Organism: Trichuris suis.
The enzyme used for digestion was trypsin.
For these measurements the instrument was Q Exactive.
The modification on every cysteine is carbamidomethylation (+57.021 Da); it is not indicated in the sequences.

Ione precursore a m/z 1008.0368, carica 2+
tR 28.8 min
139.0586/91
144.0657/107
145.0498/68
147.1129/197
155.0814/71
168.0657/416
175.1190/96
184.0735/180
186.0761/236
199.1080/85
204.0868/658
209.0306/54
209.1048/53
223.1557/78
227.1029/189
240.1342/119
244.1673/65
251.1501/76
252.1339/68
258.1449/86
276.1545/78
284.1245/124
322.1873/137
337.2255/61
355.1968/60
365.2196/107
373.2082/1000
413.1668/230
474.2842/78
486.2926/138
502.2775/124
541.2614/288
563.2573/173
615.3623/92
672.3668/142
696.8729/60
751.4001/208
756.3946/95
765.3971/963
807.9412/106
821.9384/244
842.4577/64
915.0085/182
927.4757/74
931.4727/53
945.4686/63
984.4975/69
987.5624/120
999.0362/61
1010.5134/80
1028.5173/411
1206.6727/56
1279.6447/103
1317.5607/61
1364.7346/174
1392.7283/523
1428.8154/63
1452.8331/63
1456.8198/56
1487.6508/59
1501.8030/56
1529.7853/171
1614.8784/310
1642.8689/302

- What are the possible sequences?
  {"ADGYRPPVATPPGIHIPEK": 0.99}

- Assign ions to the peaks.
  y1 147.1129
int(PG) 155.0814
int(TP) 199.1080
int(IH-CO) 223.1557
int(PE) 227.1029
int(IH) 251.1501
int(PPG) 252.1339
y2-H2O 258.1449
y2 276.1545
y3-H2O 355.1968
int(PPVA) 365.2196
y3 373.2082
y4 486.2926
int(PPGIH) 502.2775
b5 563.2573
int(PPGIHI) 615.3623
b14^2 696.8729
b15-H2O^2 756.3946
b15^2 765.3971
b16^2 821.9384
y17^2 915.0085
b9 927.4757
y9 987.5624
prec-H2O^2 999.0362
b10-H2O 1010.5134
b10 1028.5173
b13 1279.6447
a14 1364.7346
b14 1392.7283
y14 1452.8331
b15 1529.7853
a16 1614.8784
b16 1642.8689

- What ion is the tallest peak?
  Peak at m/z 373.2082, assigned y3: the last 3 residues (PEK), charge 1+.

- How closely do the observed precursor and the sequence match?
  Referenced to the computed m/z of 1008.0391, the error is -2.3 ppm.

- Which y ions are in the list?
  y1, y2, y3, y4, y9, y14 and y17.

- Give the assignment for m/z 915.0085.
  What appears at m/z 915.0085 is y17^2, namely the last 17 residues (GYRPPVATPPGIHIPEK), charge 2+.